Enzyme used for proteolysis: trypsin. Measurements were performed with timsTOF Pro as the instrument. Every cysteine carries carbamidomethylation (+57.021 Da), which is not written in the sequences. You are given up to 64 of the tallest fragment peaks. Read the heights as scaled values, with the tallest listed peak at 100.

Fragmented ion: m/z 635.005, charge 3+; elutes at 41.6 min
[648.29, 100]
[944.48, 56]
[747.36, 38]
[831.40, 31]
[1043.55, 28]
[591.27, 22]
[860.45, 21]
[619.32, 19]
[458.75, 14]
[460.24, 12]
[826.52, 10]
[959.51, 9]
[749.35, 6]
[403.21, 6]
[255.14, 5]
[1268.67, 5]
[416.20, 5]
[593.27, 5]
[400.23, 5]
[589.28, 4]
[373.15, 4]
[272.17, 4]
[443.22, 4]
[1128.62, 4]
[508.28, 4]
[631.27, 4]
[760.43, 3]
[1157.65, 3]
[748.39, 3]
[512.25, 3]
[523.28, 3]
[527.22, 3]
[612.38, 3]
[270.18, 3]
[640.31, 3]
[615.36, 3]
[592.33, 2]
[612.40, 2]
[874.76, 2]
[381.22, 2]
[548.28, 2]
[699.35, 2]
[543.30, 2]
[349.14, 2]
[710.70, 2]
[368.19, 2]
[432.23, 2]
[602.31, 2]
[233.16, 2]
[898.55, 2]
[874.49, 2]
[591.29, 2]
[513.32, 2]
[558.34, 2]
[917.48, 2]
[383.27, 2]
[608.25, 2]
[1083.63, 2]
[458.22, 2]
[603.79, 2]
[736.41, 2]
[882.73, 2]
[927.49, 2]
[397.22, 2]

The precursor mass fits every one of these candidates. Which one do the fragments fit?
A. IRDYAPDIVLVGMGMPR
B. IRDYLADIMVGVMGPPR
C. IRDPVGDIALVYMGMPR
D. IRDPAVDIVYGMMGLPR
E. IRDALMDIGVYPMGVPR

Answer: A (IRDYAPDIVLVGMGMPR).

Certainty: secure, 99%
Annotation:
- 255.14: y2-17
- 270.18: internal LVG
- 272.17: y2
- 368.19: b3-17
- 403.21: y3
- 416.20: b7^2+
- 460.24: y4
- 548.28: b4
- 591.27: y5
- 619.32: b5
- 631.27: y6-17
- 648.29: y6
- 699.35: b6-17
- 747.36: y7
- 831.40: b7
- 860.45: y8
- 944.48: b8
- 959.51: y9
- 1043.55: b9
Likely interfering peptide: DAWATLVLQRP (2+, m/z 635.35): b3 373.15, y4 513.32, y5 612.38, y7 826.52, y9 1083.63